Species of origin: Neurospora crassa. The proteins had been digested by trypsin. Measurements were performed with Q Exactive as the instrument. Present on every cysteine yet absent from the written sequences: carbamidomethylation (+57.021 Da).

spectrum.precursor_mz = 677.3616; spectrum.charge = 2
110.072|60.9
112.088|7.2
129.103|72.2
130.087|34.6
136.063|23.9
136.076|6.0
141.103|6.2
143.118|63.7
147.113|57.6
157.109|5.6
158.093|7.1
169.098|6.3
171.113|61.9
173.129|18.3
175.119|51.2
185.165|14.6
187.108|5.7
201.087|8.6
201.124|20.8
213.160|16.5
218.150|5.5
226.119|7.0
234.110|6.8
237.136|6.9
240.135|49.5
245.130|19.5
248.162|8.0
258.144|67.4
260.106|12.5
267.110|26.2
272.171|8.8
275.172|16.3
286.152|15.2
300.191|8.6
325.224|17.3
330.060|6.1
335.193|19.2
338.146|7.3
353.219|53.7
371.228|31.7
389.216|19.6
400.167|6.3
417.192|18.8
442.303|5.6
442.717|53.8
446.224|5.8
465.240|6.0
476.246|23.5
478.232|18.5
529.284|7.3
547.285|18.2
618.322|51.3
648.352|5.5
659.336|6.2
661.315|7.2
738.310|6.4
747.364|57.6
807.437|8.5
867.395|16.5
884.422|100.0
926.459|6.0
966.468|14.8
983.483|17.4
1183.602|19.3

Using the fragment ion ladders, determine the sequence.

The precursor has m/z 677.3616 and charge 2+, which gives a neutral mass of 1352.709 Da.

With water plus a proton (19.018) as the starting point, the y ladder from the C-terminus reads:
y1 147.113: +128.095 = K
y2 218.150: +71.037 = A
y3 275.172: +57.022 = G
y4 389.216: +114.044 = N
y5 476.246: +87.030 = S
y6 547.285: +71.039 = A
y7 618.322: +71.037 = A
y8 747.364: +129.042 = E
y9 884.422: +137.058 = H
y10 983.483: +99.061 = V
y12 1183.602: +200.119 = possibly L/I + S, or T + V (order not shown)
Delta mass, final y ion to intact peptide (MH+): 170.11 = possibly A + V, or G + L/I (order not shown)

b-ion series, N-terminus onward, starting at 1.007 (a proton):
b2 171.113: +170.106 = possibly A + V, or G + L/I (order not shown)
b3 258.144: +87.031 = S
b4 371.228: +113.084 = L/I
b(n) 807.437: +436.209 = unidentified residues

Sequence with mass gaps: {170.106}SLVHEAASNGAK. Any L could be I.

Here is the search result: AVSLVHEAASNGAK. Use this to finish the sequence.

170.106 = AV (calculated 170.106)
The peptide's calculated mass is 1352.705 Da.

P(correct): 99%
Labelled peaks: y_9 at 884.422, y_1-H2O at 129.103, b_3 at 258.144, a_2 at 143.118, b_2 at 171.113, immonium H at 110.072, y_1 at 147.113, y_8 at 747.364, y_9++ at 442.717, b_4-H2O at 353.219, y_7 at 618.322, b_3-H2O at 240.135, y_1-NH3 at 130.087, b_4 at 371.228, int HE at 267.110, y_5 at 476.246, y_2-NH3 at 201.124, y_4 at 389.216, y_12 at 1183.602, y_6 at 547.285, y_10 at 983.483, y_9-NH3 at 867.395, int LV at 213.160, y_3 at 275.172, y_10-NH3 at 966.468, int LV-CO at 185.165, int VSL at 300.191, int EA at 201.087, b_8 at 807.437, int HEA at 338.146, int VH at 237.136, int VS-H2O at 169.098, int VS at 187.108, y_2 at 218.150